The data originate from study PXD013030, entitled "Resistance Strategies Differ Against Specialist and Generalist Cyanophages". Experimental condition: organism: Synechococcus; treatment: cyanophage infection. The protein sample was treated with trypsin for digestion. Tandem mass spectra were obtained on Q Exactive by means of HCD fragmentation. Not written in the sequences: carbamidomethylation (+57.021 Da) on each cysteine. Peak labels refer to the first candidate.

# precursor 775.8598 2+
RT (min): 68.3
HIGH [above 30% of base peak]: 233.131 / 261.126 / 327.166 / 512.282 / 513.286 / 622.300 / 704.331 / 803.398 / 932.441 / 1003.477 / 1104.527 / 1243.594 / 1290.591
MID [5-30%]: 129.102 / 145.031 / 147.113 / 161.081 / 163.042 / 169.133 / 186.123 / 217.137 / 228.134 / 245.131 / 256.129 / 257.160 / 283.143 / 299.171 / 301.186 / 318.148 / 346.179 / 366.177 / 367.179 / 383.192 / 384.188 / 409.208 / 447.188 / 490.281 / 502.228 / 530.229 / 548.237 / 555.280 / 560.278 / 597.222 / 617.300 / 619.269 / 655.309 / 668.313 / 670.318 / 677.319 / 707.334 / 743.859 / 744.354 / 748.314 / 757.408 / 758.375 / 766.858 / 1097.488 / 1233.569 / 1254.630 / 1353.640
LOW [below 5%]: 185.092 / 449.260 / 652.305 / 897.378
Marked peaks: 147.113 [y(1) +K]; 560.278 [y(8)]; 617.300 [y(9) +G]; 704.331 [y(10) +S]; 803.398 [y(11) +V]; 932.441 [y(12) +E]; 1003.477 [y(13) +A]; 1104.527 [y(14) +T]; 1233.569 [y(15) +E]; 1290.591 [y(16) +G]; 261.126 [b(2) +M(+15.99)L]; 318.148 [b(3) +G]; 447.188 [b(4) +E]; 548.237 [b(5) +T]; 619.269 [b(6) +A]; 748.314 [b(7) +E]; 129.102 [y(1)-18]; 257.160 [y(3)-18]; 383.192 [b(4)-64]; 530.229 [b(5)-18]; 555.280 [b(6)-64]; 233.131 [a(2)]; 743.859 [precursor-64^2]; 766.858 [precursor-18^2]
Match: M(+15.99)LGETAEVSGGGGGGGAK (confidence 0.99)
Calculated mass: 1549.7042 Da; Precursor error: +0.5 ppm; Share of listed intensity explained: 46%; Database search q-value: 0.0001; Residues the ladder does not order: M1-L2, G11-A17